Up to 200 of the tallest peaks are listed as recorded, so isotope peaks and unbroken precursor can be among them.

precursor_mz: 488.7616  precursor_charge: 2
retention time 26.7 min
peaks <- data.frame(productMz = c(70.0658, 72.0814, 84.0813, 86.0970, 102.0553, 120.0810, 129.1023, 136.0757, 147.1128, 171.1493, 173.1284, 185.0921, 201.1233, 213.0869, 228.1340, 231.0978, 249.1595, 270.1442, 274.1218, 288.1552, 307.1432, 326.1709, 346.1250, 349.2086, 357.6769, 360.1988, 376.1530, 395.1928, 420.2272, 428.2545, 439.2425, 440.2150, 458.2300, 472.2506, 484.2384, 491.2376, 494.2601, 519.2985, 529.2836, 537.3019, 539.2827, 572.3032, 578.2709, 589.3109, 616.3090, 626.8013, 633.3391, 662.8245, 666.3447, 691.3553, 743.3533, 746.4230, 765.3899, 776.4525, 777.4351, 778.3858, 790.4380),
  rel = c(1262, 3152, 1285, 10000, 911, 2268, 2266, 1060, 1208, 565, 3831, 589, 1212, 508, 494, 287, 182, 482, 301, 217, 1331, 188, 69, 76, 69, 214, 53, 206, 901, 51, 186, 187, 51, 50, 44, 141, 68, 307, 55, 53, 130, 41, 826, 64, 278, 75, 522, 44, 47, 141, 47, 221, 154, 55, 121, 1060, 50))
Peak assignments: 147.1128 = y1; 307.1432 = y2; 420.2272 = y3; 519.2985 = y4; 633.3391 = y5; 746.4230 = y6; 231.0978 = b2; 129.1023 = y1-18; 616.3090 = y5-17; 213.0869 = b2-18; 326.1709 = b3-18; 440.2150 = b4-18; 539.2827 = b5-18; 102.0553 = a1; 228.1340 = internal LN; 274.1218 = internal LC(+57.02); 72.0814 = immonium V; 84.0813 = immonium K-17; 86.0970 = immonium L/I
Plausible peptides: {"ETLNVLC(+57.02)K": "secure"}
Chemical formula: C41H73N11O14S
Monoisotopic mass: 975.5059 Da
Mass error: +2.8 ppm
Share of listed intensity explained: 61%
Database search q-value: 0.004
Species: Capra hircus
Precursor neutral mass: 975.509 Da

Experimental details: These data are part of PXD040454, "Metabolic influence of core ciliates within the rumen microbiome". The origin of the sample is Capra hircus. Sample conditions: material: rumen fluid. The proteins underwent trypsin digestion. Instrument = Q Exactive HF.